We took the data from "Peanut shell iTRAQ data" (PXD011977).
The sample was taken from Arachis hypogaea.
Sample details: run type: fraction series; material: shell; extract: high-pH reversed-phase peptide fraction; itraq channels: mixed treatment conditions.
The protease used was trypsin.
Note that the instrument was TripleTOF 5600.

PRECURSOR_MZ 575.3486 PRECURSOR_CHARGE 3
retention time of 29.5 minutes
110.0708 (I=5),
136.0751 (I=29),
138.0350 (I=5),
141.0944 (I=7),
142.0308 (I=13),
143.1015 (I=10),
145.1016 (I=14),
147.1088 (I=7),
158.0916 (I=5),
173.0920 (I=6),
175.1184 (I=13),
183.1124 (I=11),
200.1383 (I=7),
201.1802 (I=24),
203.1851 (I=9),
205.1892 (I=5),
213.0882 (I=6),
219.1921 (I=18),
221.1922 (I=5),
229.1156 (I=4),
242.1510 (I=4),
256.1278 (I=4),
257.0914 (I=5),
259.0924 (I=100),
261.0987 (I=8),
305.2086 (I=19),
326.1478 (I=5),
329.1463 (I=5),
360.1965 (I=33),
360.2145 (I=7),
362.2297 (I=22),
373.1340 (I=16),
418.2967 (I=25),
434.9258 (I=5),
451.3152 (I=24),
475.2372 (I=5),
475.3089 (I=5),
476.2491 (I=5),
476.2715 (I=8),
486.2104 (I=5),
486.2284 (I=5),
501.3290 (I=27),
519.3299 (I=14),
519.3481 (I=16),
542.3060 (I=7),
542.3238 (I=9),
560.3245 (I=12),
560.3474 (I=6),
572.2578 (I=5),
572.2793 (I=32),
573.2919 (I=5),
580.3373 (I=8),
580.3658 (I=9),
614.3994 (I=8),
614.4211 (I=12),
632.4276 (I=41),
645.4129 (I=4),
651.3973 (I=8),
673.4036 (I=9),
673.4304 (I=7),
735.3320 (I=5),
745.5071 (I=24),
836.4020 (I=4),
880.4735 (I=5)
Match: (itraq8)-ITILVNDAEK(itraq8)
Chance of being right: 99%
Modified residues: an iTRAQ 8-plex tag on the N-terminus and an iTRAQ 8-plex tag on K10
Molecular formula: C63[13C]14H134N18[15N]2O23
Calculated mass: 1723.0341 Da
Cleavages seen: 8 of 9
Neutral mass: 1723.024 Da
Ions assigned:
* 632.4276 = b3
* 501.3290 = b2-H2O
* 418.2967 = b1
* 451.3152 = y1
* 745.5071 = b4
* 519.3481 = b2
* 614.4211 = b3-H2O
* 580.3658 = y2
* 651.3973 = y3
* 880.4735 = y5
* 329.1463 = VND internal